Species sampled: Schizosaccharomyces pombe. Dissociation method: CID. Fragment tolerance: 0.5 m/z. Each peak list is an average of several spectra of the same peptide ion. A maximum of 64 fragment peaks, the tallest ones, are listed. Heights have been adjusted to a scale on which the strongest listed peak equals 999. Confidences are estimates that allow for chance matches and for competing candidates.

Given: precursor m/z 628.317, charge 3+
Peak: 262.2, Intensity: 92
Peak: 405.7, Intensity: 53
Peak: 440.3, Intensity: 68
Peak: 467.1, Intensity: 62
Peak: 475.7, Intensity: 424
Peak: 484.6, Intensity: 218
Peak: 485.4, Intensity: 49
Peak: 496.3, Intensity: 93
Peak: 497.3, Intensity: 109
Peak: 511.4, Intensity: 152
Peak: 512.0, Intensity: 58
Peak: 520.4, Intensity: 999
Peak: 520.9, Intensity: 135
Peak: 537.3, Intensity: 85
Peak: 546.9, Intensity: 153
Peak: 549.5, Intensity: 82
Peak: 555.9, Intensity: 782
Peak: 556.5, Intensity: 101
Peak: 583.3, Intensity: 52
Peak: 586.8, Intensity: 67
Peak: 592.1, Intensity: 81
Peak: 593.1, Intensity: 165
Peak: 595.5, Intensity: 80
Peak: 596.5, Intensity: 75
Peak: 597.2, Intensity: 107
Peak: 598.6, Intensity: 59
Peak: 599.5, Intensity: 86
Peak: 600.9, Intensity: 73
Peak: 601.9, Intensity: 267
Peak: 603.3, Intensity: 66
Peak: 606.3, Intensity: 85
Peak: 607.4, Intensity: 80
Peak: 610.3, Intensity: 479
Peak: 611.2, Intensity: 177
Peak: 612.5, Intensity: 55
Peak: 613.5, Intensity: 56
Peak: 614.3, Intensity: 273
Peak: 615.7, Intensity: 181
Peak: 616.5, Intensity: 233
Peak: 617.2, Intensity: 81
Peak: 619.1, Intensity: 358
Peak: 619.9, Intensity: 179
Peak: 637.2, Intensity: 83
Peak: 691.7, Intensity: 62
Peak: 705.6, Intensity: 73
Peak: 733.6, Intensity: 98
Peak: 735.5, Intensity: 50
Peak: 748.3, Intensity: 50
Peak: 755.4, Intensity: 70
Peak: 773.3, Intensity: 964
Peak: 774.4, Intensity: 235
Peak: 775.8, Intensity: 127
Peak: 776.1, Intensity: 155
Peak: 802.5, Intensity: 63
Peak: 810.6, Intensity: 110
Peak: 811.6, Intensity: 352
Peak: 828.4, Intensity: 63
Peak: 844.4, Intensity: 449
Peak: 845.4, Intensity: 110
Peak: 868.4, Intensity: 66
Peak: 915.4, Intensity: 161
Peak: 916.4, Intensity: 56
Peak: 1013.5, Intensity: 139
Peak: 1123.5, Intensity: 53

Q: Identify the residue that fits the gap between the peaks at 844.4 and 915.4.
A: It works out to 71.0, which fits alanine (A) (residue mass 71.0).

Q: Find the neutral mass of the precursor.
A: Neutral mass = 3 × (m/z − 1.00728) = 1881.929 Da.

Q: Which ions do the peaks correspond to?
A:
y2 +DK 262.2
y4 +YA 496.3
y5 +N 610.3
y6 +Y 773.3
y7 +A 844.4
y8 +A 915.4
y10²⁺ +SA 537.3
y11²⁺ +V 586.8
y14²⁺ +IIP 748.3
y15²⁺ +C(cam) 828.4
b5 614.3
b7 +PV 810.6
b10²⁺ +SAA 520.4
b11²⁺ +A 555.9
b12²⁺ +Y 637.2
b14²⁺ +NY 776.1
b15²⁺ +A 811.6
y6-H2O 755.4
b8-H2O²⁺ 440.3
b9-H2O²⁺ 475.7
b10-H2O²⁺ 511.4
b11-H2O²⁺ 546.9
b15-H2O²⁺ 802.5
y5 M+1 611.2
y6 M+1 774.4
y7 M+1 845.4
y8 M+1 916.4

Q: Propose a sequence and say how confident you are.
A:
  QVC(cam)IIPVSAAAYNYADK (high)

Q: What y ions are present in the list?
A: y2, y4, y5, y6, y7, y8, y10, y11, y14 and y15.

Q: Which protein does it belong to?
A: Threonine--tRNA ligase, cytoplasmic (ths1, P87144), residues 599 to 615.

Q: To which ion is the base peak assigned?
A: m/z: 520.4 | Ion: b10²⁺ | Description: the first 10 residues (QVCIIPVSAA), charge 2+

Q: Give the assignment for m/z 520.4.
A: The ion b10²⁺ gives the peak at m/z 520.4; it corresponds to the first 10 residues (QVCIIPVSAA), charge 2+.